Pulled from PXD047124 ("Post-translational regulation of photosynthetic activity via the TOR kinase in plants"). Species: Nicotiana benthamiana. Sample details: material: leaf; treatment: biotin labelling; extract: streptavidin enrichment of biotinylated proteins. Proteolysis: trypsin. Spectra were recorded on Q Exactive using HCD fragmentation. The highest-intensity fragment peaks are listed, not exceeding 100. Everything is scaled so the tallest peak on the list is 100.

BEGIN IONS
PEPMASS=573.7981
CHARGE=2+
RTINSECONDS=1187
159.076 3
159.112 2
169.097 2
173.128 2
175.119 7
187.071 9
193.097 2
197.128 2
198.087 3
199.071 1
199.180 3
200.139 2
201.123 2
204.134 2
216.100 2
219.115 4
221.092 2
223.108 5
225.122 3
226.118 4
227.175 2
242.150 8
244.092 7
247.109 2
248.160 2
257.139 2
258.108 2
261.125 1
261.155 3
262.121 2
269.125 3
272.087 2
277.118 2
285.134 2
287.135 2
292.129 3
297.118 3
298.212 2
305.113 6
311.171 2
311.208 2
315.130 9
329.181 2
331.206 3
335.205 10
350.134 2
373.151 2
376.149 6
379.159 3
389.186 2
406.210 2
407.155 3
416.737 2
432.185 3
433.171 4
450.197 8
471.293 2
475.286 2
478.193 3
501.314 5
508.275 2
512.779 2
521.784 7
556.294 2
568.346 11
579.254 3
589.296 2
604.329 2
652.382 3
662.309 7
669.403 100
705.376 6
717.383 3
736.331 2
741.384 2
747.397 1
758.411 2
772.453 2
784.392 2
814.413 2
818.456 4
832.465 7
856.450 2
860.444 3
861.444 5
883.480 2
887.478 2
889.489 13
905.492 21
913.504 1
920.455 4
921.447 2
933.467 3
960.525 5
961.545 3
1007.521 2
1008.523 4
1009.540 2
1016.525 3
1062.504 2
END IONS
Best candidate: ADAGYPAGIGVR - 0.99
Modified residues: none; Theoretical neutral mass: 1145.5829 Da; Intensity explained: 51%; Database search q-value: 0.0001; Measured neutral mass: 1145.582 Da
Labelled peaks:
mz,ion
669.403,y7
889.489,y9
335.205,y7++
315.130,b4
187.071,b2
242.150,internal-AGI
450.197,a5
175.119,y1
832.465,y8
244.092,internal-DAG
960.525,y10
501.314,y5
226.118,internal-PAG
292.129,internal-AGY
478.193,b5
159.076,a2
297.118,b4-H2O
652.382,y7-NH3
407.155,internal-DAGY
331.206,y3
258.108,b3
193.097,internal-GY-CO
221.092,internal-GY
287.135,a4
416.737,y8++
169.097,internal-PA
261.125,internal-YP